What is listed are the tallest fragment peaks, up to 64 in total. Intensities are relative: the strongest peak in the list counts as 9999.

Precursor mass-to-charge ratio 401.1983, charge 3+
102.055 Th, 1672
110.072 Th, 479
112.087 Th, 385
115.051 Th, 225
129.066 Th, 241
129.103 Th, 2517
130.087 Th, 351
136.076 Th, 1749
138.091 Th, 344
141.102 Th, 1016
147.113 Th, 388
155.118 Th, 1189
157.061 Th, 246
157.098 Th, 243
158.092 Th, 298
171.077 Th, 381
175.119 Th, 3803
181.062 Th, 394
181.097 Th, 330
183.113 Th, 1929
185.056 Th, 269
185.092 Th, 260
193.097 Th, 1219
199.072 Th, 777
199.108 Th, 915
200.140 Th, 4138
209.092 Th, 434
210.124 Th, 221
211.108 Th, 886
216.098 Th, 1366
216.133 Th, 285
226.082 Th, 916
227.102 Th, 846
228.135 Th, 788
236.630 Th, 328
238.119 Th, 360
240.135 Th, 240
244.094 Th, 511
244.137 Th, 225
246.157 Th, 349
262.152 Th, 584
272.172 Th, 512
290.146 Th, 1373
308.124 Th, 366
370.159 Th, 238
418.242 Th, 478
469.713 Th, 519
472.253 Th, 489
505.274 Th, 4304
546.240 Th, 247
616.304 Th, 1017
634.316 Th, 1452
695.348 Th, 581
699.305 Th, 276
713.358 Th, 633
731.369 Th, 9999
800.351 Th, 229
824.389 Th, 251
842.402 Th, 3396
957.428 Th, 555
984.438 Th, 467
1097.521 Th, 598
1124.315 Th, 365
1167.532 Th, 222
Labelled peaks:
102.055 → Imm-E
112.087 → Imm-R-17
158.092 → y1-17
175.119 → y1
199.108 → EP-28 internal
200.140 → a2
209.092 → EP-18 internal
210.124 → b2-18
211.108 → b2-17
216.098 → NE-28 internal
216.133 → SK internal
226.082 → NE-18 internal
227.102 → EP internal
228.135 → b2
244.094 → NE internal
244.137 → y4-18^2
290.146 → y2
418.242 → y3
505.274 → y4
616.304 → y5-18
634.316 → y5
713.358 → y6-18
731.369 → y6
842.402 → y7-18
957.428 → y8-17
Call: NLNEPESKDR
Match confidence: 0.99
Alternative assignments: none close
Precursor error: -0.3 ppm
Cleavages seen: 7 of 9
Protein: Serine/threonine-protein kinase MARK2 (MARK2, Q7KZI7)
Protein positions: 655-664
Stretches of unproven order: N1-L2, N3-E4

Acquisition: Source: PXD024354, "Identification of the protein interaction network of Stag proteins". The biological source of the sample is Homo sapiens. Sample details: strain: HCT116 RAD21-mAID-mClover OsTIR1; material: chromatin-bound protein immunoprecipitate. Digestion enzyme: trypsin. These spectra were measured on Q Exactive. Charge deconvolution was applied to those fragments whose charge was readable.